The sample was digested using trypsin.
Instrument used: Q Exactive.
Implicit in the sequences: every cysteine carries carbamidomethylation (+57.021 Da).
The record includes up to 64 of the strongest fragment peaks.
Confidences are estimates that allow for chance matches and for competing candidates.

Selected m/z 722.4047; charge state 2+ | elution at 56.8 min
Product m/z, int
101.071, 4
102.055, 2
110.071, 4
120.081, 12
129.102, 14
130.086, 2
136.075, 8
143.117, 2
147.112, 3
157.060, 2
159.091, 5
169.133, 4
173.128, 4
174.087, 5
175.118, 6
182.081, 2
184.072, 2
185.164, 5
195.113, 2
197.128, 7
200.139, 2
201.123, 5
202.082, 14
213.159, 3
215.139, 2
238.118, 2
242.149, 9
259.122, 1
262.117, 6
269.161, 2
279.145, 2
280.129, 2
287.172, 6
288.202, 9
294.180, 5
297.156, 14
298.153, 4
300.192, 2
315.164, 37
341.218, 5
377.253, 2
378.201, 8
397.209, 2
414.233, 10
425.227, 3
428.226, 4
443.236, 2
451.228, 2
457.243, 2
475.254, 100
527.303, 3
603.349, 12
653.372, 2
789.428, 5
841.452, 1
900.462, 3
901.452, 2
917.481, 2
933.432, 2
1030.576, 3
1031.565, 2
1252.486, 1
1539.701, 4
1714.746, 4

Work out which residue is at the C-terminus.
Residue: tyrosine (Y).

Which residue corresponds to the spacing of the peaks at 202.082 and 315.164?
The gap comes to 113.082. The residue that fits is leucine or isoleucine (L/I), residue mass 113.084.

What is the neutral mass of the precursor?
The expression (m/z − 1.00728) × 2 evaluates to 1442.795 Da.

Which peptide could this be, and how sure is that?
1) NSLVLQWKPPVY: 99%

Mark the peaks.
101.071: immonium Q
136.075: immonium Y
159.091: immonium W
169.133: internal-PV-CO
173.128: internal-SL-CO
174.087: a(2)
182.081: y(1)
184.072: b(2)-H2O
185.164: internal-LV-CO
195.113: internal-PP
197.128: internal-PV
201.123: internal-SL
202.082: b(2)
213.159: internal-LV
242.149: internal-LQ
287.172: a(3)
294.180: internal-PPV
297.156: b(3)-H2O
300.192: internal-SLV
315.164: b(3)
341.218: internal-VLQ
378.201: y(3)
397.209: b(4)-NH3
414.233: b(4)
428.226: internal-LQW
443.236: internal-QWK
457.243: y(4)-H2O
475.254: y(4)
603.349: y(5)
789.428: y(6)
841.452: b(7)
900.462: y(7)-NH3
917.481: y(7)
1030.576: y(8)

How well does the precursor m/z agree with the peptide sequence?
Calculated m/z: 722.4034; error: +1.8 ppm.

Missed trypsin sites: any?
No missed cleavages.

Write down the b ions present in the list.
b2, b3, b4 and b7.

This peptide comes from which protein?
Myomesin-1 (Myom1, Q62234), residues 1035 to 1046.